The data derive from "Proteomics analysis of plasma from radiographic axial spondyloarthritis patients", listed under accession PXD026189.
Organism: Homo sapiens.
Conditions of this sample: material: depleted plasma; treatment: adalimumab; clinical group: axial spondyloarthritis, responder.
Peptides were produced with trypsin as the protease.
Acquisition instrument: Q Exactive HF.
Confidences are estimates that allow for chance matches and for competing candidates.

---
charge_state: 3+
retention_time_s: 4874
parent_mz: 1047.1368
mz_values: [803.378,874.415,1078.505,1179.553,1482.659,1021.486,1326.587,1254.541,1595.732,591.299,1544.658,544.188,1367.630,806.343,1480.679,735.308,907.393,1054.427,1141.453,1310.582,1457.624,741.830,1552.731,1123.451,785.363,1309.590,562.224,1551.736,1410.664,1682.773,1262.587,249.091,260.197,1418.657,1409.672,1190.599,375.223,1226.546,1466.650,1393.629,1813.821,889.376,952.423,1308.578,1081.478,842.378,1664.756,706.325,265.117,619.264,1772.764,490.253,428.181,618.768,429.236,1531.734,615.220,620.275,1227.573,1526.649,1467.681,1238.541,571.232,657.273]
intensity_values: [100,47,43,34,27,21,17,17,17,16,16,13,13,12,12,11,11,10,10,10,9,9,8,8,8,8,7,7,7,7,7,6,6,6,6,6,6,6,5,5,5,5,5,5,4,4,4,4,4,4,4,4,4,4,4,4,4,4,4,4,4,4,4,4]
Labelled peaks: y7 803.38, y8 874.42, y10 1078.51, y11 1179.55, b13 1482.66, y9 1021.49, y12 1326.59, b11 1254.54, b14 1595.73, y5 591.30, y14 1544.66, internal PDTDD 544.19, b12 1367.63, b7 806.34, b6 735.31, b8 907.39, b9 1054.43, b10 1141.45, y13 1457.62, b13++ 741.83, b10-H2O 1123.45, y7-H2O 785.36, b10-H2O++ 562.22, b15 1682.77, y12-CH4SO 1262.59, internal TM(ox) 249.09, y2 260.20, b13-CH4SO 1418.66, y3 375.22, a11 1226.55, y13-CH4SO 1393.63, b16 1813.82, b8-H2O 889.38, y12-H2O 1308.58, b15-H2O 1664.76, y6 706.33, b11-NH3++ 619.26, y16 1772.76, y4 490.25, b11-H2O++ 618.77, internal SILD 429.24, b14-CH4SO 1531.73, b5 620.28, y14-H2O 1526.65, b10++ 571.23, internal PDTDDL 657.27
Ranked matches:
1. YRGDQDATM(ox)SILDISMM(ox)TGFAPDTDDLK, 0.95
Chemical formula: C131H207N33O50S3; Monoisotopic mass: 3138.3832 Da; Precursor mass error: +1.7 ppm; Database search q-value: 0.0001; Species: Homo sapiens; Precursor neutral mass: 3138.389 Da